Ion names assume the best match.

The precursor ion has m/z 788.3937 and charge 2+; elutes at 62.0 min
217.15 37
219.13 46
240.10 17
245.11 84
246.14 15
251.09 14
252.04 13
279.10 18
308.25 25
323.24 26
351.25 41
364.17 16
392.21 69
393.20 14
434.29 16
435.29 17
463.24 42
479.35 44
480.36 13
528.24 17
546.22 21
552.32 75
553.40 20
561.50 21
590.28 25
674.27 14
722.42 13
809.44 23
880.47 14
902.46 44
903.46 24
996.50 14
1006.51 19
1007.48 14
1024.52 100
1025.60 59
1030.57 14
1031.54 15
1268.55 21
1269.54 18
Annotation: 308.25 [y3+] | 463.24 [b10++] | 528.24 [b6-H2O+] | 546.22 [b6+] | 552.32 [y5+] | 553.40 [y5+ 13C] | 561.50 [b12++] | 674.27 [b7+] | 902.46 [y9+] | 903.46 [y9+ 13C] | 996.50 [a11+] | 1006.51 [b11-H2O+] | 1024.52 [b11+] | 1025.60 [b11+ 13C] | 1030.57 [y10+] | 1268.55 [b13+] | 1269.54 [b13+ 13C]
Proposed sequence: GSASDQKPGPVPFFAA
Conf.: 0.90
Explained intensity: 48%
Measured neutral mass: 1574.773 Da
Peptide ends: one end was not made by the enzyme
Order taken from the database: G1-Q6, P8-P10, F14-A16

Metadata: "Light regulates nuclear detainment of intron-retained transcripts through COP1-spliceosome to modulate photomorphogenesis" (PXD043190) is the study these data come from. In terms of species, the sample is from Arabidopsis thaliana. Sample details: genotype: DCS5 overexpression (YFP tag); treatment: immunoprecipitation bait DCS5 (YFP tag). Proteolysis: trypsin. The measurements used Orbitrap Fusion as the mass spectrometer and HCD for fragmentation. Fragment m/z values are accurate only to about 0.5.